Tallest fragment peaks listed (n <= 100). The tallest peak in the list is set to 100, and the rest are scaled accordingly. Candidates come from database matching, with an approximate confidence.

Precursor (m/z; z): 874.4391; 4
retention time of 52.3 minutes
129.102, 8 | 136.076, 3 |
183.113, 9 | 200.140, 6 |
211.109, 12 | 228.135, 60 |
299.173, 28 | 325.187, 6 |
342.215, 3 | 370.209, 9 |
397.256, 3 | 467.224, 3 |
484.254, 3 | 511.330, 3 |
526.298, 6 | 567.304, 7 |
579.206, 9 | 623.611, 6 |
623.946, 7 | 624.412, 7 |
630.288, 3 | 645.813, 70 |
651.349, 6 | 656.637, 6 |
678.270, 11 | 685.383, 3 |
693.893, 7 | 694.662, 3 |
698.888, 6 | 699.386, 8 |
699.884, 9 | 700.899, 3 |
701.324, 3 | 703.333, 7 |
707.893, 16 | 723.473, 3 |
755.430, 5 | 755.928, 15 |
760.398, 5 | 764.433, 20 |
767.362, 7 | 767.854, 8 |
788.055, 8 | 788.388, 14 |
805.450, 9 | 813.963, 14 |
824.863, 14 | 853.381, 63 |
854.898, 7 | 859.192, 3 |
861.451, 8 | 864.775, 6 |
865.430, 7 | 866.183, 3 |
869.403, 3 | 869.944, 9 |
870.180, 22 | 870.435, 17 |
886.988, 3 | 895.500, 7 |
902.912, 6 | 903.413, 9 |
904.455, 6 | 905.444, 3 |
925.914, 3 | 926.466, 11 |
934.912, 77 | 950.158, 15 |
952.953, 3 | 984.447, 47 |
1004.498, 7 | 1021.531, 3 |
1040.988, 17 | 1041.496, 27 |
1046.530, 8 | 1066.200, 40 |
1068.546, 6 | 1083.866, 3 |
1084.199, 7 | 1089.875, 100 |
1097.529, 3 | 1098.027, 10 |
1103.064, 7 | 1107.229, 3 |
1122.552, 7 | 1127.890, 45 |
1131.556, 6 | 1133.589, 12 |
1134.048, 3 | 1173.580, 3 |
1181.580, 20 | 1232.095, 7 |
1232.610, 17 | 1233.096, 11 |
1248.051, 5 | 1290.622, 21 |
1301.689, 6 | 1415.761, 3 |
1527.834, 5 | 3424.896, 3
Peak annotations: y1-H2O at 129.102, Imm-Y at 136.076, a2 at 200.140, b2-NH3 at 211.109, b2 at 228.135, b3 at 299.173, a4 at 342.215, b4 at 370.209, y3 at 397.256, b5-NH3 at 467.224, b5 at 484.254, y4 at 526.298, b11^2 at 567.304, y16^3 at 623.611, y16^3 13C at 623.946, b6-NH3 at 630.288, y11^2 at 645.813, b13^2 at 651.349, y17^3 at 656.637, b14-H2O^2 at 698.888, b14-NH3^2 at 699.386, b14-NH3^2 13C at 699.884, b7-NH3 at 701.324, y12^2 at 703.333, b14^2 at 707.893, b15-H2O^2 at 755.430, b15-NH3^2 at 755.928, y6 at 760.398, b15^2 at 764.433, y13^2 at 767.362, y21^3 at 788.055, y21^3 13C at 788.388, b16-NH3^2 at 805.450, b16^2 at 813.963, y14^2 at 824.863, y15^2 at 853.381, y7 at 861.451, p-H2O^4 at 869.944, p-NH3^4 at 870.180, p-NH3^4 13C at 870.435, b17-NH3^2 at 886.988, b17^2 at 895.500, y16-CH4SO^2 at 902.912, y16-CH4SO^2 13C at 903.413, b9 at 904.455, y16-H2O^2 at 925.914, y25^3 at 926.466, y16^2 at 934.912, y26^3 at 950.158, y17^2 at 984.447, y27^3 at 1004.498, y18^2 at 1040.988, y18^2 13C at 1041.496, y9 at 1046.530, y29^3 at 1066.200, y30^3 at 1089.875, y19^2 at 1097.529, b21^2 at 1103.064, y31^3 at 1127.890, b11 at 1133.589, y21^2 at 1181.580, y22^2 at 1232.095, y11 at 1290.622, b13 at 1301.689
What it could be:
1. INAANYASVKTPALIVYGDQDPM(ox)GQTSFEHLK - 99%
Molecular formula: C155H240N40O50S | Precursor mass error: +2.4 ppm | Backbone bonds with an ion: 24 of 31 | Protein: Putative protein-lysine deacylase ABHD14B (ABHD14B, Q96IU4) | Organism: Homo sapiens | Precursor neutral mass: 3493.727 Da

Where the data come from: Source species: Homo sapiens. Protein cleavage by trypsin. Precursor fragmentation: HCD.